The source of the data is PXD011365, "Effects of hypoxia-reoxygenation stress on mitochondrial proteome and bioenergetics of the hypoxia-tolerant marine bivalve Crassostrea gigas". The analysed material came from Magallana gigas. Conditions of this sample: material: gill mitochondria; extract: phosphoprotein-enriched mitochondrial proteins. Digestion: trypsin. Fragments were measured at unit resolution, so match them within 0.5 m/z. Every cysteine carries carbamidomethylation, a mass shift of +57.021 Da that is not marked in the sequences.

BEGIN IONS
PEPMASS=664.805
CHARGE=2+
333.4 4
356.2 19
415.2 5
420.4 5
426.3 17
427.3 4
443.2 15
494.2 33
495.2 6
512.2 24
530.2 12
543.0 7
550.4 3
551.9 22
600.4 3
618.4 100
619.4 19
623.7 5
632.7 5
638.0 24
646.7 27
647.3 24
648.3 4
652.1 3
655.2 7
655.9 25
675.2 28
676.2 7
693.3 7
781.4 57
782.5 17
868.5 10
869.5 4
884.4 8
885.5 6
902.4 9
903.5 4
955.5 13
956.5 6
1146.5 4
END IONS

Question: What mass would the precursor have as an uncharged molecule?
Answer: (m/z − 1.00728) × 2 = 1327.595 Da.

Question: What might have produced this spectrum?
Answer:
  EPM(+15.99)SSYPTSSVK | 99%

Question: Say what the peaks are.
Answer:
mz,ion
333.4,y3
356.2,b3-H2O
420.4,y4
443.2,b4-H2O
530.2,b5-H2O
551.9,y10^2
618.4,y6
619.4,y6 M+1
655.9,precursor-H2O^2
693.3,b6-H2O
781.4,y7
782.5,y7 M+1
868.5,y8
869.5,y8 M+1
955.5,y9
956.5,y9 M+1

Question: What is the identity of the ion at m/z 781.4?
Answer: The m/z 781.4 peak is y7, meaning the last 7 residues (YPTSSVK), charge 1+.

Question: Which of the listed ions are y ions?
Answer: y3, y4, y6, y7, y8, y9 and y10.

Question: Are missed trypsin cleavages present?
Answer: It has none.

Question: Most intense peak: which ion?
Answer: The ion at m/z 618.4 is y6, corresponding to the last 6 residues (PTSSVK), charge 1+.